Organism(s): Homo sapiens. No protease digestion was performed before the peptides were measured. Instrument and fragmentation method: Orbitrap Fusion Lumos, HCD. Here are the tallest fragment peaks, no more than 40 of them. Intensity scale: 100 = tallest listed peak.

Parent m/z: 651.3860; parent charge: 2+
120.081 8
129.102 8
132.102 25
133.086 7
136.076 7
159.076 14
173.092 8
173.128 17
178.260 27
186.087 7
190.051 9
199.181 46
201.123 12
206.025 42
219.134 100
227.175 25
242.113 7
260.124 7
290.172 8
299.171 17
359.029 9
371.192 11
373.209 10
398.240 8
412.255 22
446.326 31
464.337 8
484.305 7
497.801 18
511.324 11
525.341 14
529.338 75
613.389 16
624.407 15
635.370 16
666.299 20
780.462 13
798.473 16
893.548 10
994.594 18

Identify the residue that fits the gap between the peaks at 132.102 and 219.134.
Measured gap 87.032 versus residue mass 87.032: a match to serine (S).

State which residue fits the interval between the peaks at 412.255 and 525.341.
Taking the difference yields 113.086, in agreement with leucine or isoleucine (L/I), residue mass 113.084.

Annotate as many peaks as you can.
| m/z | ion |
|---|---|
| 132.102 | y1 +L |
| 219.134 | y2 +S |
| 290.172 | y3 +A |
| 227.175 | b2 +LI |
| 412.255 | b4 +GQ |
| 525.341 | b5 +I |
| 624.407 | b6 +V |
| 798.473 | b8 +SS |
| 201.123 | y2-18 |
| 373.209 | y4-18 |
| 780.462 | b8-18 |
| 893.548 | b9-18 |
| 994.594 | b10-18 |
| 199.181 | a2 |
| 159.076 | int(AS) |
| 173.092 | int(TA) |
| 186.087 | int(GQ) |
| 242.113 | int(TAS-18) |
| 260.124 | int(TAS) |
| 299.171 | int(IGQ) |
| 398.240 | int(GQIV) |

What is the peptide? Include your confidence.
LIGQIVSSITASL
Estimated confidence: 0.99

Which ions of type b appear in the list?
b2, b4, b5, b6 and b8.

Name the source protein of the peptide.
Tubulin alpha-1A chain (TUBA1A, Q71U36), residues 230 to 242; the same sequence is also encoded elsewhere (other genes: 2).

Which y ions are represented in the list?
y1, y2 and y3.